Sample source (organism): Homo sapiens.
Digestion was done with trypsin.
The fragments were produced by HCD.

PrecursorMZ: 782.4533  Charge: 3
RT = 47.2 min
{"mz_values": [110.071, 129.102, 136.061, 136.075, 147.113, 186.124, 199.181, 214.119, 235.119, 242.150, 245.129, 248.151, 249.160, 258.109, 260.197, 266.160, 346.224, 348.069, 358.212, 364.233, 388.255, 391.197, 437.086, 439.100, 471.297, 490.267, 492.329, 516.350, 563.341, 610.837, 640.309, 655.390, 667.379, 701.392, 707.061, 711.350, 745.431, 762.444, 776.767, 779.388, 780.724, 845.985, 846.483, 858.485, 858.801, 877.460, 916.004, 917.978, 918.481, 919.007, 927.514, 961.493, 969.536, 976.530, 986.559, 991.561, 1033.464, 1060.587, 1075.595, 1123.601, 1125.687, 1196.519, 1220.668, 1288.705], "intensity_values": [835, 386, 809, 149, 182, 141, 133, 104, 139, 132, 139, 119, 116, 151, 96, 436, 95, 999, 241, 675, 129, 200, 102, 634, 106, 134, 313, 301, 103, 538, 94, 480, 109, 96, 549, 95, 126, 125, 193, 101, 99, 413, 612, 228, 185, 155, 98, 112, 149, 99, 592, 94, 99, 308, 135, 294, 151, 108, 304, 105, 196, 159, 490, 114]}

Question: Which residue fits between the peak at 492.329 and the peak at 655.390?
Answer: The observed gap, 163.061, agrees with the residue mass of tyrosine (Y), 163.063.

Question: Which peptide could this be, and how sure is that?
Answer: {"LLHKYPFILPHQQVDKGAIK": "99%"}

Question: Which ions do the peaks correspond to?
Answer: 110.071 (imm H); 364.233 (b3); 846.483 (y15^2+i); 927.514 (y16^2); 707.061 (y18^3); 610.837 (y11^2); 1220.668 (y11); 655.390 (b5); 266.160 (int. HK); 845.985 (y15^2); 129.102 (y1-H2O); 492.329 (b4); 516.350 (y5); 991.561 (y17^2); 358.212 (int. PFI); 1125.687 (b9); 776.767 (parent-NH3^3); 147.113 (y1); 136.075 (imm Y); 186.124 (int. KG); 245.129 (int. PF); 235.119 (int. PH); 986.559 (y9); 199.181 (a2); 242.150 (int. GAI); 388.255 (y4); 667.379 (y12^2); 471.297 (int. PFIL); 1123.601 (y10); 563.341 (b9^2); 919.007 (y16-NH3^2); 969.536 (y9-NH3); 260.197 (y2); 346.224 (b3-H2O)